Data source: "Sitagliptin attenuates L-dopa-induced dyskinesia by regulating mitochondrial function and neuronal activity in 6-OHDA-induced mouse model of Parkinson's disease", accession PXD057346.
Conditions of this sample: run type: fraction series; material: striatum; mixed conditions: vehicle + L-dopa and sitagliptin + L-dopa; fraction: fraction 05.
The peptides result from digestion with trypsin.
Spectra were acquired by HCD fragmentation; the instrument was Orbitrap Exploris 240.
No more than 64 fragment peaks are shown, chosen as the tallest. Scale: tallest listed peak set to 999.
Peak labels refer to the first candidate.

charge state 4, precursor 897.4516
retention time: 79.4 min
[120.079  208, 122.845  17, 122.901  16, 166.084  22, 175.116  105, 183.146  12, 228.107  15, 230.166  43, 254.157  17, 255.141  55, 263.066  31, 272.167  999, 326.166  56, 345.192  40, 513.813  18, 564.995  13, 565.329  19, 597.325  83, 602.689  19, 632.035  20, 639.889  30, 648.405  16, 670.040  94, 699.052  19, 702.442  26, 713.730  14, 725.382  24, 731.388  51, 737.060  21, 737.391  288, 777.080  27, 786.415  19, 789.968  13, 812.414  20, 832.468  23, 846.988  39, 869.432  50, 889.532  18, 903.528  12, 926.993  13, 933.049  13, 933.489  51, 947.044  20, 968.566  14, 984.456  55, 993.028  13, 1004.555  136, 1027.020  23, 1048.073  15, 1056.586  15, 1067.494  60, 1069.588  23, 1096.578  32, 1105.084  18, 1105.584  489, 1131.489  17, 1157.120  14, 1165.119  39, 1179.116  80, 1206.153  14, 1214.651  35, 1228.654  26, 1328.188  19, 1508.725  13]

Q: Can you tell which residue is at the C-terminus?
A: Arginine, i.e. R.

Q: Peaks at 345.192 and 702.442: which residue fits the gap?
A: Peak-to-peak difference 357.250; matches lysine (K) with a TMT 6/10/11-plex tag, residue mass 357.258.

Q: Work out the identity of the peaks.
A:
| m/z | ion |
|---|---|
| 175.116 | y1 +R |
| 272.167 | y2 +P |
| 597.325 | y5 +PLD |
| 725.382 | y6 +Q |
| 812.414 | y7 +S |
| 869.432 | y8 +G |
| 984.456 | y9 +D |
| 1131.489 | y10 +M[Oxidation] |
| 345.192 | b1 +[TMT6plex]-D |
| 702.442 | b2 +K[TMT6plex] |
| 513.813 | b5 2+ +PVQ |
| 648.405 | b7 2+ +IR |
| 789.968 | b9 2+ +PW |
| 846.988 | b10 2+ +N |
| 564.995 | b10 3+ |
| 903.528 | b11 2+ +L |
| 602.689 | b11 3+ |
| 947.044 | b12 2+ +S |
| 1004.555 | b13 2+ +D |
| 670.040 | b13 3+ |
| 1048.073 | b14 2+ +S |
| 699.052 | b14 3+ |
| 1105.584 | b15 2+ +D |
| 737.391 | b15 3+ |
| 1179.116 | b16 2+ +F |
| 786.415 | b16 3+ |
| 1228.654 | b17 2+ +V |
| 254.157 | y2-H2O |
| 255.141 | y2-NH3 |
| 1067.494 | y10-CH4SO |
| 639.889 | b7-NH3 2+ |
| 1096.578 | b15-H2O 2+ |
| 263.066 | int. M[Oxidation]D |
| 326.166 | int. PLD |
| 120.079 | immonium F |
| 230.166 | intact tag |
| 565.329 | b10 3+ 13C |

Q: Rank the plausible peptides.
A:
#1 [TMT6plex]-DK[TMT6plex]PVQIRPWNLSDSDFVM[Oxidation]DGSQPLDPR [99%]

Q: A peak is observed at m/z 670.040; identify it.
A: m/z 670.040 is b13 3+: the first 13 residues (DKPVQIRPWNLSD), charge 3+.

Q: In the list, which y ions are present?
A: y1, y2, y5, y6, y7, y8, y9 and y10.

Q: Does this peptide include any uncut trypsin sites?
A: There are none.

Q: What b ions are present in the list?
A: b1, b2, b5, b7, b9, b10, b11, b12, b13, b14, b15, b16 and b17.